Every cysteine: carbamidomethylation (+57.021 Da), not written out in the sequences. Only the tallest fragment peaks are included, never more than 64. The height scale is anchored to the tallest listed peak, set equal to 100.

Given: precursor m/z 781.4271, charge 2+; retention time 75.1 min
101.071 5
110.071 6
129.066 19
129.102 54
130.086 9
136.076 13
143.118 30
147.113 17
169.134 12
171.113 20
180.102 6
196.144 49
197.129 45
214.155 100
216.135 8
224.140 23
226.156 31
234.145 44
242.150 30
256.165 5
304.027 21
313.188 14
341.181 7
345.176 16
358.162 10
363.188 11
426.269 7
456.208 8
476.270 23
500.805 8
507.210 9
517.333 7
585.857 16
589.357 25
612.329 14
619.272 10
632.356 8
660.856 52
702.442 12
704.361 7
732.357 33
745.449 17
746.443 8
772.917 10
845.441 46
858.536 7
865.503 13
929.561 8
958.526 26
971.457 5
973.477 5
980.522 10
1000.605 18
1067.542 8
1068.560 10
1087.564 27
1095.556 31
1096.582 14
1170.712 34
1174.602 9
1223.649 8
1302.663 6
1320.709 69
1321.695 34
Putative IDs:
#1 QIPKDDYIILESK, near certain
Modifications: none
Formula: C71H116N16O23
Calculated mass: 1560.8399 Da
Precursor mass error: -0.2 ppm
Intensity explained: 55%
Backbone bonds with an ion: 11 of 12
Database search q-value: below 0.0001
Observed mass: 1560.840 Da
Stretches of unproven order: Q1-I2
Annotation:
101.071 5 a1
110.071 6 ?
129.066 19 ?
129.102 54 y1-H2O
130.086 9 y1-NH3
136.076 13 imm. Y
143.118 30 ?
147.113 17 y1
169.134 12 ?
171.113 20 ?
180.102 6 ?
196.144 49 ?
197.129 45 ?
214.155 100 a2
216.135 8 y2-H2O
224.140 23 b2-H2O
226.156 31 internal PK
234.145 44 y2
242.150 30 b2
256.165 5 ?
304.027 21 ?
313.188 14 ?
341.181 7 internal PKD
345.176 16 y3-H2O
358.162 10 ?
363.188 11 y3
426.269 7 ?
456.208 8 internal PKDD
476.270 23 y4
500.805 8 ?
507.210 9 internal DDYI
517.333 7 ?
585.857 16 ?
589.357 25 y5
612.329 14 y10++
619.272 10 internal PKDDY
632.356 8 ?
660.856 52 y11++
702.442 12 y6
704.361 7 ?
732.357 33 internal PKDDYI
745.449 17 ?
746.443 8 ?
772.917 10 p-NH3++
845.441 46 ?
858.536 7 ?
865.503 13 y7
929.561 8 ?
958.526 26 ?
971.457 5 ?
973.477 5 ?
980.522 10 y8
1000.605 18 ?
1067.542 8 ?
1068.560 10 ?
1087.564 27 ?
1095.556 31 y9
1096.582 14 ?
1170.712 34 ?
1174.602 9 ?
1223.649 8 y10
1302.663 6 ?
1320.709 69 y11
1321.695 34 ?

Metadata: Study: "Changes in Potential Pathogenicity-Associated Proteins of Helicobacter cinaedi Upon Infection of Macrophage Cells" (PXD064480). Species: Helicobacter cinaedi CCUG 18818 = ATCC BAA-847. Sample details: strain: ATCC BAA-847. Proteolysis was carried out with trypsin. Tandem mass spectra were obtained on Q Exactive HF.